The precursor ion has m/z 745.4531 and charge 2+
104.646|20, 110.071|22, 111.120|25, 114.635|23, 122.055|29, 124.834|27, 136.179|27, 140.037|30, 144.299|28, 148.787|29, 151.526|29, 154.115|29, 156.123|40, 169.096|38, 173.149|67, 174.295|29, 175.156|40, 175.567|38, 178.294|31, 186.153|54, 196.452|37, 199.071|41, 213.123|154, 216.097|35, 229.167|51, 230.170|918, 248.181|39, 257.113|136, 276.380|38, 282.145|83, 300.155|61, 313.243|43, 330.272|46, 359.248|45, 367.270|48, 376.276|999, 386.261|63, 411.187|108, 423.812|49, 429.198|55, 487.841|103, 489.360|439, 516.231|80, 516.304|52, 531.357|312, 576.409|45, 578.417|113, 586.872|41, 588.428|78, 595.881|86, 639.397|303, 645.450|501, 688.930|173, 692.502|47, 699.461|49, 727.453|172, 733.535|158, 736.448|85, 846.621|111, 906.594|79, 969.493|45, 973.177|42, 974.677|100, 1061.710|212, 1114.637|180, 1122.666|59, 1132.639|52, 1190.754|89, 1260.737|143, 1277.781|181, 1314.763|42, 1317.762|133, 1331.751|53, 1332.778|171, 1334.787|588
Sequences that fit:
* [Acetyl]-AVSESQLK[TMT6plex]K[TMT6plex] (almost certain, 99%)
Modified residues: acetylation on the N-terminus, a TMT 6/10/11-plex tag on K8 and a TMT 6/10/11-plex tag on K9 | Error: -0.1 ppm | Share of listed intensity explained: 53% | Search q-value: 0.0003 | Residues whose order the peaks leave open: none
Fragment matches:
b2: 213.123
int. SQ: 216.097
cleaved tag: 230.170
b3-18: 282.145
b3: 300.155
y1-17: 359.248
y1: 376.276
b4-18: 411.187
b4: 429.198
y4(2+): 487.841
b5: 516.231
y5(2+): 531.357
y6-18(2+): 586.872
y6(2+): 595.881
y7(2+): 639.397
y8(2+): 688.930
y2: 733.535
precursor-18(2+): 736.448
y3: 846.621
y4: 974.677
y5: 1061.710
b8: 1114.637
y6: 1190.754
y7: 1277.781

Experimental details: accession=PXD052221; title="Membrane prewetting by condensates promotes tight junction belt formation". This one is from Canis lupus familiaris. Sample conditions: strain: MDCK-II. Proteolytic enzyme: trypsin. Instrument | Orbitrap Fusion Lumos.